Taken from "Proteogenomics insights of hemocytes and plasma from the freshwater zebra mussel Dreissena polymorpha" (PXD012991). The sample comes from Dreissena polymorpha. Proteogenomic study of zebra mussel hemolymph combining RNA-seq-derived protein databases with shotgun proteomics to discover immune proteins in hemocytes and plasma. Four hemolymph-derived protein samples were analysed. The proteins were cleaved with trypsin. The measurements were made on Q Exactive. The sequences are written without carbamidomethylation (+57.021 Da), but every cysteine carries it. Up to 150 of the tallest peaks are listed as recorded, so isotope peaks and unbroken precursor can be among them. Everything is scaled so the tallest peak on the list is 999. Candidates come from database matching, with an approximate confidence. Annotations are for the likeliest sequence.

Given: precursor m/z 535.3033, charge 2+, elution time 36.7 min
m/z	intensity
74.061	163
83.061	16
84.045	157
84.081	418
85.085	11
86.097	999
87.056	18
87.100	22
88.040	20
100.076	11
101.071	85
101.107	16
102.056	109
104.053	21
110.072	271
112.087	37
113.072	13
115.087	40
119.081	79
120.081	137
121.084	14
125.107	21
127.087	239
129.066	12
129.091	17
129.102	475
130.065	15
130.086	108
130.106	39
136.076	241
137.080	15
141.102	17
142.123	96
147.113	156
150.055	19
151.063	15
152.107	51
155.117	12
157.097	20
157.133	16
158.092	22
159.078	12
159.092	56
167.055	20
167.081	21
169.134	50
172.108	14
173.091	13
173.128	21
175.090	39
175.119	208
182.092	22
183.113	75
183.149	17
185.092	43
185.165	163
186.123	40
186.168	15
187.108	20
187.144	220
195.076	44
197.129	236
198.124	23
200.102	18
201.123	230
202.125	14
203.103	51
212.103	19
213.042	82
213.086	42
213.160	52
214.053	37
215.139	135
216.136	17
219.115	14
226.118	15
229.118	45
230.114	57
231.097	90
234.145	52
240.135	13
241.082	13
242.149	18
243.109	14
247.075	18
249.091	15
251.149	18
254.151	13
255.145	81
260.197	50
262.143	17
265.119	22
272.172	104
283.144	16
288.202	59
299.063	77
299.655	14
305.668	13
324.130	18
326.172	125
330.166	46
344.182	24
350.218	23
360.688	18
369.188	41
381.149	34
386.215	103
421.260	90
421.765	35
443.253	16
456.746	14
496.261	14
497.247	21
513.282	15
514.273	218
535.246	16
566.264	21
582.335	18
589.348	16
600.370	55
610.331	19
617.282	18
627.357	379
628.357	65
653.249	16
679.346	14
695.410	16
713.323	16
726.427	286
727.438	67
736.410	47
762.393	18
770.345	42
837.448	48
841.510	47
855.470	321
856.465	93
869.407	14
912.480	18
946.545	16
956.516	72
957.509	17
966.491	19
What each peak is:
* 175.119 = y(1)
* 272.172 = y(2)
* 386.215 = y(3)
* 514.273 = y(4)
* 627.357 = y(5)
* 726.427 = y(6)
* 855.470 = y(7)
* 956.516 = y(8)
* 215.139 = b(2)
* 344.182 = b(3)
* 443.253 = b(4)
* 158.092 = y(1)-NH3
* 255.145 = y(2)-NH3
* 369.188 = y(3)-NH3
* 496.261 = y(4)-H2O
* 497.247 = y(4)-NH3
* 610.331 = y(5)-NH3
* 305.668 = y(5)-NH3^2
* 197.129 = b(2)-H2O
* 326.172 = b(3)-H2O
* 187.144 = a(2)
* 185.165 = int VL-CO
* 201.123 = int EV-CO
* 203.103 = int TE-CO
* 212.103 = int NP
* 213.086 = int TE-H2O
* 213.160 = int VL
* 229.118 = int EV
* 231.097 = int TE
* 242.149 = int LQ
* 243.109 = int QN
* 330.166 = int TEV
* 74.061 = imm(T)
* 84.045 = imm(E-H2O)
* 86.097 = imm(L/I)
* 87.056 = imm(N)
* 101.071 = imm(Q)
* 102.056 = imm(E)
* 112.087 = imm(R-NH3)
* 87.100 = imm(L/I)+i
* 186.168 = int VL-CO+i
* 202.125 = int EV-CO+i
* 628.357 = y(5)+i
Top hit: LTEVLQNPR (confidence 99%)
PTMs: none
Mass error: -0.7 ppm
Bonds covered: 8 of 8